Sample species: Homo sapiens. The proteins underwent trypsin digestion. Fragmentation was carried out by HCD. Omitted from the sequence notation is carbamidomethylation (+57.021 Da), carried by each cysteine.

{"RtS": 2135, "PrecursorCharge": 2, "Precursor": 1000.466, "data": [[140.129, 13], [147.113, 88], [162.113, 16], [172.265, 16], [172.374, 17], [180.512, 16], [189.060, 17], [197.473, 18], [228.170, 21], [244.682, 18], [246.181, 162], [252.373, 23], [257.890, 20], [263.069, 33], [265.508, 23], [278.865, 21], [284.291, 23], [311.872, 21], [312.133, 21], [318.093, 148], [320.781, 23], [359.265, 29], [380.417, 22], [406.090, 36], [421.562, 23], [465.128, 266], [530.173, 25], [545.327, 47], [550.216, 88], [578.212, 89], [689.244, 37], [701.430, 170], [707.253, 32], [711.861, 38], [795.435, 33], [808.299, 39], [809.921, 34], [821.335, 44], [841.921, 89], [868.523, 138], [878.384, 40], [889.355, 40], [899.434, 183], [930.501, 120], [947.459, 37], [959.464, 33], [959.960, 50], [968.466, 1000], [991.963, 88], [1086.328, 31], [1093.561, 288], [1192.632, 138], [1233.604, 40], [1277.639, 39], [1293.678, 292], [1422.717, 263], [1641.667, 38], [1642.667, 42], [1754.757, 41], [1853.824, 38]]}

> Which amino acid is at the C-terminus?
Lysine (K)

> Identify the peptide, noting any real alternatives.
SDDM[Oxidation]IETVYNDRGEIVK
Confidence in the match: 0.99

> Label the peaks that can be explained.
- parent-64^2, 968.466
- y11, 1293.678
- y9, 1093.561
- b4, 465.128
- y12, 1422.717
- y15^2, 899.434
- y6, 701.430
- y2, 246.181
- b3, 318.093
- y10, 1192.632
- y8, 930.501
- b5, 578.212
- y14^2, 841.921
- y1, 147.113
- a5, 550.216
- parent-17^2, 991.963
- y5, 545.327
- b14^2, 821.335
- b14+i, 1642.667
- b15, 1754.757
- b8-18, 889.355
- b7, 808.299
- y12^2, 711.861
- b16, 1853.824
- b14, 1641.667
- b6-18, 689.244
- y14-64^2, 809.921
- DM[Oxidation] internal, 263.069
- b6, 707.253
- y3, 359.265
- y2-18, 228.170

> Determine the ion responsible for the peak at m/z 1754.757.
Ion: b15. m/z: 1754.757. Corresponds to the first 15 residues (SDDMIETVYNDRGEI), charge 1+.

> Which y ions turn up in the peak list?
y1, y2, y3, y5, y6, y8, y9, y10, y11, y12, y14 and y15.

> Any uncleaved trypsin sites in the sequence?
The number of missed sites is 1: after R12.

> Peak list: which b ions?
b3, b4, b5, b6, b7, b14, b15 and b16.